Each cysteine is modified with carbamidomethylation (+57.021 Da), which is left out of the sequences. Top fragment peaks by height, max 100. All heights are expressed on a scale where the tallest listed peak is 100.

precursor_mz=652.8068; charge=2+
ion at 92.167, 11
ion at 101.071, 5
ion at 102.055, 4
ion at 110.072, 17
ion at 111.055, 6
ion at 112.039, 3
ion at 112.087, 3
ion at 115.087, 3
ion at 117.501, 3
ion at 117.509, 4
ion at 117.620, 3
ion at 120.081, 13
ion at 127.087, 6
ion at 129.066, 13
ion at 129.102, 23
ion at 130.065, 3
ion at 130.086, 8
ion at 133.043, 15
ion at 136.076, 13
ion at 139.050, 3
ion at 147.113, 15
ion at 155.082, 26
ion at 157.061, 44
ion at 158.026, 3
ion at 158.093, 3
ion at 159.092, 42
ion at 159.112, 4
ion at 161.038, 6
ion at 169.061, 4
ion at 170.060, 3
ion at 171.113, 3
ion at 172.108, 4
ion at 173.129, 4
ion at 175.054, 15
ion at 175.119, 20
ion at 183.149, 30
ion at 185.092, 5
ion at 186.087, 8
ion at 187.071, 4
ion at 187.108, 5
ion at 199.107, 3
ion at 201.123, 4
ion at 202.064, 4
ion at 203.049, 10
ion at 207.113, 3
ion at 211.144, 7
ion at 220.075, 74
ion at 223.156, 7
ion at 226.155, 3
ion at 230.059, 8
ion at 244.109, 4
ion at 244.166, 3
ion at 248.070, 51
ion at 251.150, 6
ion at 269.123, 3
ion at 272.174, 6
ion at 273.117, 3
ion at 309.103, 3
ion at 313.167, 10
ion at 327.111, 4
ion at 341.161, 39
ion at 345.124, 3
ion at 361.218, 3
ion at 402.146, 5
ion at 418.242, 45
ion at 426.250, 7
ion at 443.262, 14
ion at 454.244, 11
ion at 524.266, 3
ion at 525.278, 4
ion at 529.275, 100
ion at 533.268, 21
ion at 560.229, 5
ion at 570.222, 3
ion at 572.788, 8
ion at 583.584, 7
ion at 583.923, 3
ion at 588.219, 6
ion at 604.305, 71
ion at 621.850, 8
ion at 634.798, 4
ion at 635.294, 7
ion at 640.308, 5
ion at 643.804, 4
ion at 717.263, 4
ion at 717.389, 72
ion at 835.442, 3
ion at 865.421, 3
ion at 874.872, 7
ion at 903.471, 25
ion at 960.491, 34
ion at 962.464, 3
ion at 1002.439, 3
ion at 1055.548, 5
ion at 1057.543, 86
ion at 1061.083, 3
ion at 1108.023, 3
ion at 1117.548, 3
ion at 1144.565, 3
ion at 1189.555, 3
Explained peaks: 175.119: y1 +R, 361.218: y3 +SV, 418.242: y4 +G, 533.268: y5 +D, 604.305: y6 +A, 717.389: y7 +L, 903.471: y8 +W, 960.491: y9 +G, 1057.543: y10 +P, 529.275: y10^2, 1144.565: y11 +S, 572.788: y11^2, 248.070: b2 +CS, 345.124: b3 +P, 402.146: b4 +G, 588.219: b5 +W, 158.093: y1-NH3, 230.059: b2-H2O, 327.111: b3-H2O, 133.043: a1, 220.075: a2, 560.229: a5, 643.804: parent-H2O^2, 127.087: int. PG-CO, 155.082: int. PG, 159.112: int. SV-CO, 185.092: int. SP, 187.071: int. AD, 187.108: int. SV, 244.109: int. GW, 341.161: int. PGW, 454.244: int. PGWL, 525.278: int. PGWLA, 640.308: int. PGWLAD, 112.087: immonium R-NH3, 159.092: immonium W
Plausible peptides:
#1 CSPGWLADGSVR | 99%
Mods: only the fixed ones
Elemental formula: C55H85N17O18S
Calculated mass: 1303.5979 Da
Intensity explained: 65%
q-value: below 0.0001
Protein: Brevican core protein (Bcan, Q61361)
Location: 300-311
Protein's organism: Mus musculus
Neutral mass: 1303.599 Da

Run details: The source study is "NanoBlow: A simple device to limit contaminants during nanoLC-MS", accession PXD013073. The material is from Mus musculus. Conditions of this sample: material: brain tryptic digest; dose: 100 ng peptide injected. Digestion enzyme: trypsin. Precursors were fragmented using HCD; instrument: Q Exactive.